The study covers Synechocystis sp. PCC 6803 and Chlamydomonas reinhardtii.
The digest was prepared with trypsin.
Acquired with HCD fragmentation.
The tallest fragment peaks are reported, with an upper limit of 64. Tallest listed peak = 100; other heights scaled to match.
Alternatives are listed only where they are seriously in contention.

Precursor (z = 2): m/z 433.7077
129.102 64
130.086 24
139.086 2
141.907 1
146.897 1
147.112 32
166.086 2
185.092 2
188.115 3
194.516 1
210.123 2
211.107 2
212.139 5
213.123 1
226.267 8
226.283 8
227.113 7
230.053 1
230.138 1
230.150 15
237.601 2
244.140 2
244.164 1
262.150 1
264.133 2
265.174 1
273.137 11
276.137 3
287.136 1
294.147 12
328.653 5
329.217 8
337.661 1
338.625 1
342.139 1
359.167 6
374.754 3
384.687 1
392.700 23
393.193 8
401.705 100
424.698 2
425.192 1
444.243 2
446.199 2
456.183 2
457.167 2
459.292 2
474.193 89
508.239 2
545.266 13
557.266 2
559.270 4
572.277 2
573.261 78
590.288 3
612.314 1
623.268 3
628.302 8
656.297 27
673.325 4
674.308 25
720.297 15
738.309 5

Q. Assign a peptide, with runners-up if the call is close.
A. SRDDVM(ox)K, 90%

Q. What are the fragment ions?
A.
m/z 129.102: y1-H2O
m/z 130.086: y1-NH3
m/z 147.112: y1
m/z 227.113: b2-NH3
m/z 230.150: y2-CH4SO
m/z 237.601: b4^2+
m/z 244.140: b2
m/z 276.137: y2-H2O
m/z 287.136: b5^2+
m/z 294.147: y2
m/z 329.217: y3-CH4SO
m/z 342.139: b3-NH3
m/z 359.167: b3
m/z 401.705: p-CH4SO^2+
m/z 424.698: p-H2O^2+
m/z 425.192: p-NH3^2+
m/z 444.243: y4-CH4SO
m/z 446.199: a4
m/z 456.183: b4-H2O
m/z 457.167: b4-NH3
m/z 474.193: b4
m/z 508.239: y4
m/z 545.266: a5
m/z 559.270: y5-CH4SO
m/z 573.261: b5
m/z 623.268: y5
m/z 656.297: b6-CH4SO
m/z 720.297: b6

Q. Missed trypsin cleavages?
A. Uncut after R2; total 1.